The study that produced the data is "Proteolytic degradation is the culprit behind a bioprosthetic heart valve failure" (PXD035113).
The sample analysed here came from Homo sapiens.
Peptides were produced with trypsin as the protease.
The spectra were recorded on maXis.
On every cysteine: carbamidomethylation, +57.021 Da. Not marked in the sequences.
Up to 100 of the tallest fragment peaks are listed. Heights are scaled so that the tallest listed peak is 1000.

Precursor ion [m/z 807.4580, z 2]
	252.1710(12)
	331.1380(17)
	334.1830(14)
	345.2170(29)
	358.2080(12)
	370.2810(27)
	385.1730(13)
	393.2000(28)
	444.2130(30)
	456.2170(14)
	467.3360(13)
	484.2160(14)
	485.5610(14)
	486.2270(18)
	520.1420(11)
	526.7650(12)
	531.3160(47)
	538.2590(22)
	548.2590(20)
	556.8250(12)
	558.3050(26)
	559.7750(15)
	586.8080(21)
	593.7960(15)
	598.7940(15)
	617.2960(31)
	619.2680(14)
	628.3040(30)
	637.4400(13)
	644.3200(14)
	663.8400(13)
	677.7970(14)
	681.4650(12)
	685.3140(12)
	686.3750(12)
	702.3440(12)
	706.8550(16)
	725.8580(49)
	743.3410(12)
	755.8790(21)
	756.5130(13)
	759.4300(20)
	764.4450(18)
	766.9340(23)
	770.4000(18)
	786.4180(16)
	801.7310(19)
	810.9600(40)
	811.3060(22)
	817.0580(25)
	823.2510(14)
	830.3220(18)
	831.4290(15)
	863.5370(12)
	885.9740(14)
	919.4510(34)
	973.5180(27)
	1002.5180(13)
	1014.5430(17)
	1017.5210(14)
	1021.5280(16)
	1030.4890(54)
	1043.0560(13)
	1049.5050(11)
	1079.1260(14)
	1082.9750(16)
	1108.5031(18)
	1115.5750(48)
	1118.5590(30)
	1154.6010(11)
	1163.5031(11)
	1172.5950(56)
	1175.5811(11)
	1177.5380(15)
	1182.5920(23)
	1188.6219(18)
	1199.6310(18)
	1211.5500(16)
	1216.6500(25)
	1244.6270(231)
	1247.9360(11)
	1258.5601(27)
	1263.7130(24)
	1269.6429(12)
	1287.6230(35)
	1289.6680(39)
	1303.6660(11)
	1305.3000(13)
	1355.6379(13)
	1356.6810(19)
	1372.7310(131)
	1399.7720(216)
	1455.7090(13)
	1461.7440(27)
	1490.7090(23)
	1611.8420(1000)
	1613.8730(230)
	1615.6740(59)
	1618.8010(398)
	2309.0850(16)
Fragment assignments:
y11: 1244.6270
y12: 1372.7310
b3: 370.2810
b4: 467.3360
b6: 637.4400
b12: 1399.7720
y9-18: 1030.4890
Sequence: LKKPVAFSDYIHPV (prob. 0.35)
Measured neutral mass: 1612.901 Da